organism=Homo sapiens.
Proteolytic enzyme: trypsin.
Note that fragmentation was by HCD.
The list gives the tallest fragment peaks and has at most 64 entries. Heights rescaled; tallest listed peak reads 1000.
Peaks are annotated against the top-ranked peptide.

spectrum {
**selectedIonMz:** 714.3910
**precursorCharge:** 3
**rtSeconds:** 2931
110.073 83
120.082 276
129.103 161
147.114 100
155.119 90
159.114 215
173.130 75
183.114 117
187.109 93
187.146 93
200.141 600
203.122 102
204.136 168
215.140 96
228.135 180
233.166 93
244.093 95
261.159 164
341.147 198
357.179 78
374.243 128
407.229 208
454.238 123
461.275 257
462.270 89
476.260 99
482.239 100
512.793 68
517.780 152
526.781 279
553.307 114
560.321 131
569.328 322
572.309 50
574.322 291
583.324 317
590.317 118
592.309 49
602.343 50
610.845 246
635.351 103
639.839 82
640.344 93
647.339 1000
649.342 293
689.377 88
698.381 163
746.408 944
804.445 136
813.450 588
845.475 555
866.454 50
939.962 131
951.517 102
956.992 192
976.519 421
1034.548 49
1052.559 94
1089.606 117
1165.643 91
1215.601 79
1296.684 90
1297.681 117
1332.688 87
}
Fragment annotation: y1 +K at 147.11 | y2 +G at 204.14 | y3^2+ +L at 159.11 | y4 +G at 374.24 | y5 +S at 461.28 | y6 +E at 590.32 | y7 +G at 647.34 | y8 +V at 746.41 | y9 +V at 845.48 | y10 +M at 976.52 | y11 +L at 1089.61 | b2 +SV at 187.11 | b7 at 804.45 | b8 +F at 951.52 | b8^2+ at 476.26 | b9 +T at 1052.56 | b9^2+ at 526.78 | b10 +L at 1165.64 | b10^2+ at 583.32 | b11 +M at 1296.68 | b12^2+ +V at 698.38 | y1-H2O at 129.10 | y6-H2O at 572.31 | b9-H2O at 1034.55 | b9-H2O^2+ at 517.78 | b10-H2O^2+ at 574.32 | b11-H2O^2+ at 639.84 | b12-H2O^2+ at 689.38 | int. TL-CO at 187.15 | int. TL at 215.14 | int. GLG at 228.14 | imm(F) at 120.08 | b11-H2O^2+ M+1 at 640.34 | b11 M+1 at 1297.68
Hits:
#1 SVKRGFEFTLMVVGESGLGK 99%
Modifications: none; Molecular formula: C96H157N25O28S; Precursor error: +7.5 ppm; Share of listed intensity explained: 60%